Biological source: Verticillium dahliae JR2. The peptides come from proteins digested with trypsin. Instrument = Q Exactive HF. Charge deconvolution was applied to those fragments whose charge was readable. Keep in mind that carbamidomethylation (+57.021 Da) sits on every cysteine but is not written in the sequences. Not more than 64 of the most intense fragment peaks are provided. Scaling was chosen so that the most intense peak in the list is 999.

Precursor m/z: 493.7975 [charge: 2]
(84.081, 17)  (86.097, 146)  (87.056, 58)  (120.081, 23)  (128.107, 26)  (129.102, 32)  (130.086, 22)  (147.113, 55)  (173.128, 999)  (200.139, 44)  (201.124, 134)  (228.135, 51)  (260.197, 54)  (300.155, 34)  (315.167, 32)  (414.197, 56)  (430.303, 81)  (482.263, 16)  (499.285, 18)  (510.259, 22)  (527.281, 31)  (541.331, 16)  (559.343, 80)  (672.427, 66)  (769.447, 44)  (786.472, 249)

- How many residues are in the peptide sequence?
  9 residues in total.

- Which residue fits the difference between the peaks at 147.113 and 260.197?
  The gap amounts to 113.084; the matching residue is leucine or isoleucine (L/I) at residue mass 113.084.

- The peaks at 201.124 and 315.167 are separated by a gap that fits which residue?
  The separation is 114.043, consistent with asparagine (N) at residue mass 114.043.

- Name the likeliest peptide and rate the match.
  SINLEGLLK (near certain)

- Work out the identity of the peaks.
  147.113 = y1 +K, 260.197 = y2 +L, 430.303 = y4 +GL, 559.343 = y5 +E, 672.427 = y6 +L, 786.472 = y7 +N, 201.124 = b2 +SI, 315.167 = b3 +N, 129.102 = y1-H2O, 130.086 = y1-NH3, 541.331 = y5-H2O, 769.447 = y7-NH3, 173.128 = a2, 200.139 = internal IN-CO, 228.135 = internal IN, 300.155 = internal LEG, 414.197 = internal NLEG, 84.081 = imm K-NH3, 86.097 = imm L/I, 87.056 = imm N

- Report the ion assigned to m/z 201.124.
  The signal at m/z 201.124 is annotated b2: the first 2 residues (SI), charge 1+.

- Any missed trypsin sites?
  None present.

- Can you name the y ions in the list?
  y1, y2, y4, y5, y6 and y7.